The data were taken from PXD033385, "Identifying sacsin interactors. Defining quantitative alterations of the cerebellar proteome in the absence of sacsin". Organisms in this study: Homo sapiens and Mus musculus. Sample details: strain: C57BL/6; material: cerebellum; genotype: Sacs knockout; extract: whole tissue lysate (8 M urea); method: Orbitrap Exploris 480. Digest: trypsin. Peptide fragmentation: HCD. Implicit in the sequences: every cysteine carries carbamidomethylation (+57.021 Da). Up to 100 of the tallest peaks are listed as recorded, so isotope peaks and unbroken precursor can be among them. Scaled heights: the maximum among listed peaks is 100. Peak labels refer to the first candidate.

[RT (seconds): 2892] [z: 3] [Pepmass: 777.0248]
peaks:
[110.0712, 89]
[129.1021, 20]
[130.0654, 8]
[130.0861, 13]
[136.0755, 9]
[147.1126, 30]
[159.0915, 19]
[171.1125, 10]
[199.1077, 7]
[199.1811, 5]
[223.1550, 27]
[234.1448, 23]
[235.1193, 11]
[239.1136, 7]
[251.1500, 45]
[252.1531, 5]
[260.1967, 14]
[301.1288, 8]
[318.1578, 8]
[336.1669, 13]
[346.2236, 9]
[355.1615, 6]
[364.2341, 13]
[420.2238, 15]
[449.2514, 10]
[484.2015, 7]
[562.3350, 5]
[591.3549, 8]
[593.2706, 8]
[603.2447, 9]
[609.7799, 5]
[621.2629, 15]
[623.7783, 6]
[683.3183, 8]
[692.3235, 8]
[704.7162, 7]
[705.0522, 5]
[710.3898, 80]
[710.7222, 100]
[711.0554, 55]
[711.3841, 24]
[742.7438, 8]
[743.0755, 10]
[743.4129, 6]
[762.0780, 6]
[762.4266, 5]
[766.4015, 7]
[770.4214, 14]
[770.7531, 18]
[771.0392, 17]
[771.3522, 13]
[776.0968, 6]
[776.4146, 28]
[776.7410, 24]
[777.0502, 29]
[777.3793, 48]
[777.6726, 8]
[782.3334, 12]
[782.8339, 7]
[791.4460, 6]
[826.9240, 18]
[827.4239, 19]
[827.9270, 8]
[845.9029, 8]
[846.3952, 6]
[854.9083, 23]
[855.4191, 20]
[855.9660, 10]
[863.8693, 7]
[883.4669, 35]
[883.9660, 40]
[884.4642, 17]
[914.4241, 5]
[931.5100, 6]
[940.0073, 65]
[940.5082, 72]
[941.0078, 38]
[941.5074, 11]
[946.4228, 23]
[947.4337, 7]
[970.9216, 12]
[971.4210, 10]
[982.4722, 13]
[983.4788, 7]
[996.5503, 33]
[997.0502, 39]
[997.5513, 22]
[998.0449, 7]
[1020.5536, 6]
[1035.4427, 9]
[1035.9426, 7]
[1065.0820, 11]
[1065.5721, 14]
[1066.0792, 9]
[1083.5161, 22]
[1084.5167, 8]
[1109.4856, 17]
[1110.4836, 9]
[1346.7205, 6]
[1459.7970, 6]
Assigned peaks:
  147.1126 y1
  260.1967 y2
  766.4015 y6
  982.4722 y8
  1083.5161 y9
  692.3235 y11^2
  854.9083 y14^2
  484.2015 b5
  621.2629 b6
  946.4228 b9
  1109.4856 b10
  623.7783 b11^2
  782.3334 b14^2
  863.8693 b15^2
  970.9216 b17^2
  1035.4427 b18^2
  129.1021 y1-H2O
  130.0861 y1-NH3
  683.3183 y11-H2O^2
  845.9029 y14-H2O^2
  914.4241 y15-H2O^2
  603.2447 b6-H2O
  593.2706 a6
  771.3522 parent-NH3^3
  318.1578 internal-THP-H2O
  336.1669 internal-THP
  355.1615 internal-N[Ammonia-loss]GVT
  449.2514 internal-THPI
  110.0712 immonium H
  136.0755 immonium Y
  782.8339 b14^2 isotope
  947.4337 b9 isotope
  971.4210 b17^2 isotope
  983.4788 y8 isotope
  1035.9426 b18^2 isotope
  1084.5167 y9 isotope
  1110.4836 b10 isotope
Top hit: EN[Ammonia-loss]GVTHPIDYHTTDYVDEIK
Conf.: 70%